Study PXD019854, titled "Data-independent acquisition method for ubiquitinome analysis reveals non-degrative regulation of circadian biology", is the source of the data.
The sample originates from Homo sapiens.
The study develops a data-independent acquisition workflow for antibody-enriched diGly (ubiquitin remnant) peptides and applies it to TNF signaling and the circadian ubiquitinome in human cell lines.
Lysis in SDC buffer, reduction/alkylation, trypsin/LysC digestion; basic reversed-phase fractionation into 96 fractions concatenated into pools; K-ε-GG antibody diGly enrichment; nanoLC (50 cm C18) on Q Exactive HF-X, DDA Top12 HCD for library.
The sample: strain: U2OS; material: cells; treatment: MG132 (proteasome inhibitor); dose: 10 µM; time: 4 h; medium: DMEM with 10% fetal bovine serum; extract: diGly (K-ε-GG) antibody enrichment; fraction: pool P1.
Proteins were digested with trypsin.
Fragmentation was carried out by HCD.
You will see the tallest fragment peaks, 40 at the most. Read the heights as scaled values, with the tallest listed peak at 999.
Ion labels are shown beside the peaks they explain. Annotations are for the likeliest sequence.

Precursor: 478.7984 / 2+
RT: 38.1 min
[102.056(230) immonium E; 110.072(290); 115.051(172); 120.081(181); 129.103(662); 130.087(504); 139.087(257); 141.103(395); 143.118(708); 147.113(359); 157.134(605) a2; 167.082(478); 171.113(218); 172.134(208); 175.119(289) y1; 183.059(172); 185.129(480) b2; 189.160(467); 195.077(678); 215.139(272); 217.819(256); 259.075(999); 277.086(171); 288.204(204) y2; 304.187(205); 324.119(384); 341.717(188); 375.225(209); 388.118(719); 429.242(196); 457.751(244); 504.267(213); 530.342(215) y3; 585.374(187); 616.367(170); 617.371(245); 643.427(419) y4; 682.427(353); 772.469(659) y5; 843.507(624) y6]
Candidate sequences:
- IAELK[GG]LR (confident)
PTMs: a diglycine remnant of ubiquitin on K5 | Mass error: +0.8 ppm | Bonds covered: 6 of 6 | Observed mass: 955.582 Da | Stretches of unproven order: none